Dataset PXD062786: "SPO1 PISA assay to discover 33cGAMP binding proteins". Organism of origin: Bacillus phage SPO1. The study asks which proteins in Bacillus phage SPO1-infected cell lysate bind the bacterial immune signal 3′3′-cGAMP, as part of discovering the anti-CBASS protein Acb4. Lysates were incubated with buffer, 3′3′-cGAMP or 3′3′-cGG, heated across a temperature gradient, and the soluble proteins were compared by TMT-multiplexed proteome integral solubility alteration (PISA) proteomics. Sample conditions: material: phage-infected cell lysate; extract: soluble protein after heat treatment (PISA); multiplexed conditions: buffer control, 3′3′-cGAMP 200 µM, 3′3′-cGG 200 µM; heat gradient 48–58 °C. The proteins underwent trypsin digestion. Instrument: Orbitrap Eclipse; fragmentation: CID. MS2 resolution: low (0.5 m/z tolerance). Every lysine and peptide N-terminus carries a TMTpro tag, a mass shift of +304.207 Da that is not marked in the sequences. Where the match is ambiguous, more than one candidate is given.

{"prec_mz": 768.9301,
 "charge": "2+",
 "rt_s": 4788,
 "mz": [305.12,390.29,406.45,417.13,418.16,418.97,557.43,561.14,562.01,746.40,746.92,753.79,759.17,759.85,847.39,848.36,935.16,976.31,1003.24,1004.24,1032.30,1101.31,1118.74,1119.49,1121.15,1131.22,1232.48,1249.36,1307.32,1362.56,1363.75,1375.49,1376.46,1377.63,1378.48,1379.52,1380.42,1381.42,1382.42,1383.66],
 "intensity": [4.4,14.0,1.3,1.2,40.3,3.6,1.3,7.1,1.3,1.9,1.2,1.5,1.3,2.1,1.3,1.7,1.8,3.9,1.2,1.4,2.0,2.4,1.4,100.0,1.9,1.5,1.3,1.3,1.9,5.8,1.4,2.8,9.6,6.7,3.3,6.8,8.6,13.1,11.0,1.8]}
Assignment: IPSSSAESSVIR
Estimated confidence: 99%
Modified residues: only the fixed ones | Calculated monoisotopic mass: 1535.8480 Da | Backbone bonds with an ion: 3 of 11 | Neutral mass: 1535.846 Da | Order not shown by the fragments: P2-E7, S8-I11
Ion assignments: y5 = 561.14, y11 = 1119.49, b1 = 418.16, b7 = 976.31, b11 = 1362.56, y11-H2O = 1101.31, a1 = 390.29, prec-H2O^2 = 759.85, b1 iso1 = 418.97, y5 iso1 = 562.01, b11 iso1 = 1363.75